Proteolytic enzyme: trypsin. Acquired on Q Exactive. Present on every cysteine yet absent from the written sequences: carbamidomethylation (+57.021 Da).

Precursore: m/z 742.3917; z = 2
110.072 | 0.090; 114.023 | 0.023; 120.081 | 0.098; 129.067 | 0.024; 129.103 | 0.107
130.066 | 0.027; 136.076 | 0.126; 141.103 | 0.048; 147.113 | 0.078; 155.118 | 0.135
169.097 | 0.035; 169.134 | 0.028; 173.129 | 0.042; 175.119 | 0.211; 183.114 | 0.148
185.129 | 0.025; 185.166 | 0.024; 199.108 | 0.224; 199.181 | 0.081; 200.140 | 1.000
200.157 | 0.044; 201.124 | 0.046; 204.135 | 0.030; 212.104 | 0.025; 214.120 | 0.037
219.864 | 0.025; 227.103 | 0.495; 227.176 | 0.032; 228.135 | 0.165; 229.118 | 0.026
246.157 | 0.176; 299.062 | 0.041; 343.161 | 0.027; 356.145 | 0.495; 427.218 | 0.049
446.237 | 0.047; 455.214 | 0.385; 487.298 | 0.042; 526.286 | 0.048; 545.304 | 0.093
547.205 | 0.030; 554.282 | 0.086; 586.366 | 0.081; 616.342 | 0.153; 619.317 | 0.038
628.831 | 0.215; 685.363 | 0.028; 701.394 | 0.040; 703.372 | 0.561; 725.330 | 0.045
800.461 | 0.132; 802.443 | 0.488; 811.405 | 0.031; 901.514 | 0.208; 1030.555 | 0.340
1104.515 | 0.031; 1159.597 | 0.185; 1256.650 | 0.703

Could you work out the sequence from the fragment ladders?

The precursor ion (m/z 742.3917, charge 2+) has a neutral mass of 1482.769 Da.

We read the y series from the C-terminus, starting from water plus a proton (19.018):
y1 175.119: +156.101 = R
y2 246.157: +71.038 = A
y4 446.237: +200.080 = a gap, perhaps A + E
y5 545.304: +99.067 = V
y6 616.342: +71.038 = A
y7 703.372: +87.030 = S
y8 802.443: +99.071 = V
y9 901.514: +99.071 = V
y10 1030.555: +129.041 = E
y11 1159.597: +129.042 = E
y12 1256.650: +97.053 = P
Difference between MH+ and the last y ion: 227.13 = a gap, perhaps A + R, or L/I + N, or Q + V

Result: <gap 227.13>PEEVVSAV<gap 200.080>AR, incomplete where a mass is shown.

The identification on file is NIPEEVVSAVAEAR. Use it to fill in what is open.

NI accounts for the 227.13 gap (calc. 227.127).
AE accounts for the 200.080 gap (calc. 200.080).
Peptide mass: 1482.768 Da (calculated).

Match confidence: high, 99%
Annotated peaks: [(200.140, "a2"), (1256.650, "y12"), (703.372, "y7"), (356.145, "internal-PEE"), (227.103, "internal-PE"), (802.443, "y8"), (455.214, "internal-PEEV"), (1030.555, "y10"), (199.108, "internal-PE-CO"), (628.831, "y12^2"), (175.119, "y1"), (901.514, "y9"), (1159.597, "y11"), (246.157, "y2"), (228.135, "b2"), (616.342, "y6"), (545.304, "y5"), (554.282, "internal-PEEVV"), (446.237, "y4"), (201.124, "internal-EV-CO"), (229.118, "internal-EV")]